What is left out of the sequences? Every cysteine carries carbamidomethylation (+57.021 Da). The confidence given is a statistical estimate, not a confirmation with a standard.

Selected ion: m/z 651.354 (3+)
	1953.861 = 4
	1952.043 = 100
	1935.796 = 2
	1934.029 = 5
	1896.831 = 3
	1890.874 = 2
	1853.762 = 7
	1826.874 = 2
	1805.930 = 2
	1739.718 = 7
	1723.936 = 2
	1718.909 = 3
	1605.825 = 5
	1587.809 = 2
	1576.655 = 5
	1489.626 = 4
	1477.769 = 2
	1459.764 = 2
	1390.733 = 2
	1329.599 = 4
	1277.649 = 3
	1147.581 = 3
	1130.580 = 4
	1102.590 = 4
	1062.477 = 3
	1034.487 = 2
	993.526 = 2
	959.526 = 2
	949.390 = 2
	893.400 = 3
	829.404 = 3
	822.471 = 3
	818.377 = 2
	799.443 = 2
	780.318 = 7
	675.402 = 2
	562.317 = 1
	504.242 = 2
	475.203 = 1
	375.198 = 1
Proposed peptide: DILRPGFHGHFLSQLSK (0.99)
Calculated mass: 1951.0428 Da
Explained intensity: 66%
Bond coverage: 10 of 16
Source protein: Son of sevenless homolog 1 (Sos1, Q62245)
Residues: 301-317
Ion assignments: 1952.043 = parent+, 1605.825 = b14+, 1130.580 = b10+, 1102.590 = a10+, 1718.909 = b15+, 1277.649 = b11+, 822.471 = y7+, 1390.733 = b12+, 1477.769 = b13+, 993.526 = b9+, 1587.809 = b14-H2O+, 1805.930 = b16+, 799.443 = b7+, 1723.936 = y15+, 1459.764 = b13-H2O+, 675.402 = y6+, 959.526 = y8+, 562.317 = y5+

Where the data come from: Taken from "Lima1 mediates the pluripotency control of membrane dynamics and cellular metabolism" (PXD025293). Sample species: Mus musculus. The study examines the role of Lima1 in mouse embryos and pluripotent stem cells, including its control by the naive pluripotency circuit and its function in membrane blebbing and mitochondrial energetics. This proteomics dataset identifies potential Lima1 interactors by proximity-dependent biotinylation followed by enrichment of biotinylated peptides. Sample conditions: treatment: proximity-dependent biotinylation of Lima1 interactors; extract: anti-biotin antibody enrichment of biotinylated peptides. Protease: trypsin. MS instrument: timsTOF Pro. The peak lists were processed by MaxQuant, which moves fragments of known charge to their 1+ m/z.